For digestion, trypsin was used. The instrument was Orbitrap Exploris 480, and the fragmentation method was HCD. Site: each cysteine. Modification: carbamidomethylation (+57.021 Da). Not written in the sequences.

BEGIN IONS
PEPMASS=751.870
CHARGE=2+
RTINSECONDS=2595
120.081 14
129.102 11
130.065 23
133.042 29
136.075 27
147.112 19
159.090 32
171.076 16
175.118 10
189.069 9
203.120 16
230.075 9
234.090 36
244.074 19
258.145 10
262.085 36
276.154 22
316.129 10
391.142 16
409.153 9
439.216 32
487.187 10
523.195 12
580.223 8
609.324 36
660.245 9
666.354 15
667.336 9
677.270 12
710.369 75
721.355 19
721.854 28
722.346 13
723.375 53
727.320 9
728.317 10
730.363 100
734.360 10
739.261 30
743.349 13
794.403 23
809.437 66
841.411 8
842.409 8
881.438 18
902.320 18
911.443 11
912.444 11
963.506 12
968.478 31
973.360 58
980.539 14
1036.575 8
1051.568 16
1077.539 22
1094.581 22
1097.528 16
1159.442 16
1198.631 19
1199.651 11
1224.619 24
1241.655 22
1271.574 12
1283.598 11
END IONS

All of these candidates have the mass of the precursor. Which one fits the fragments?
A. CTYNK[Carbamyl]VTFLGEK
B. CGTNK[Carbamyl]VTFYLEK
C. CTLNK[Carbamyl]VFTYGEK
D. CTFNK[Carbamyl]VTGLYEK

D, which is CTFNK[Carbamyl]VTGLYEK.

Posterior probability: 0.90
Peak assignments:
ion	m/z
y1	147.11
y2	276.15
y3	439.22
y5	609.32
y6	710.37
y7	809.44
y8	980.54
y9	1094.58
y10	1241.66
b2	262.09
b3	409.15
b4	523.20
y1-H2O	129.10
y2-H2O	258.15
y8-NH3	963.51
y10-NH3	1224.62
b2-H2O	244.07
b3-H2O	391.14
b5-NH3	677.27
a1	133.04
a2	234.09
precursor-NH3^2	743.35
imm F	120.08
imm Y	136.08